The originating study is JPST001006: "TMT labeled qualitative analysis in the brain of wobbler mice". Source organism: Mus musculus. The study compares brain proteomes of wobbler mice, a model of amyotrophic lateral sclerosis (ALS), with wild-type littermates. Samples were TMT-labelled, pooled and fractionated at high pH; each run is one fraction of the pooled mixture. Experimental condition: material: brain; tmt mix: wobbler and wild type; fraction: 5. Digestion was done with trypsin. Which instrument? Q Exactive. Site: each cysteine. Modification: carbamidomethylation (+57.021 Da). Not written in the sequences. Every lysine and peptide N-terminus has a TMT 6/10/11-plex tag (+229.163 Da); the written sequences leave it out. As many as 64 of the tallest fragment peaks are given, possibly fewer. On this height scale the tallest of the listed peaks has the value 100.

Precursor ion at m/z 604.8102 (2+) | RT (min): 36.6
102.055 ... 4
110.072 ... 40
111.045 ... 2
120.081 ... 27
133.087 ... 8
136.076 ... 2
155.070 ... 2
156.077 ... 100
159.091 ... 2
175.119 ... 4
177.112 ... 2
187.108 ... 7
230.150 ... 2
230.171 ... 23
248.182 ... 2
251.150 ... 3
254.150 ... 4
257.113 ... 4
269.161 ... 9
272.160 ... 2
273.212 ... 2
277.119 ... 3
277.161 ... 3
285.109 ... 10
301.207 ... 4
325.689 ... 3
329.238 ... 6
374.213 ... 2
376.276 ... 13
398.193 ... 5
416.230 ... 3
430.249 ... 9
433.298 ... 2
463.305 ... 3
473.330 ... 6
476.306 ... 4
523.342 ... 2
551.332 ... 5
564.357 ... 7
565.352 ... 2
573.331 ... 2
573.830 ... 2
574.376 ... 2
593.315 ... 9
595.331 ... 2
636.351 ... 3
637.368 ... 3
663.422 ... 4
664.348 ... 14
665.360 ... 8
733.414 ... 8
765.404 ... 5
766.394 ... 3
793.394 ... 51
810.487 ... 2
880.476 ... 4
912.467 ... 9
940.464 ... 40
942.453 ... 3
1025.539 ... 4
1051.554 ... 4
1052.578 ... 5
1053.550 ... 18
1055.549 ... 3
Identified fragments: 102.055 -> immonium E, 110.072 -> immonium H, 120.081 -> immonium F, 136.076 -> immonium Y, 156.077 -> y1+, 230.171 -> whole tag, 251.150 -> y2-H2O+, 269.161 -> y2+, 273.212 -> a1+, 277.119 -> int EF, 301.207 -> b1+, 416.230 -> y3+, 430.249 -> b2+, 593.315 -> b3+, 664.348 -> b4+, 765.404 -> a5+, 793.394 -> b5+, 912.467 -> a6+, 940.464 -> b6+, 1053.550 -> b7+
Interpretation: AEYAEFLH (confident)
Formula: C54[13C]4H82N11[15N]O16
Monoisotopic mass: 1207.6076 Da
Share of listed intensity explained: 68%
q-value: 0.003
Species: Mus musculus
Neutral mass: 1207.606 Da
Peptide ends: one end was not made by the enzyme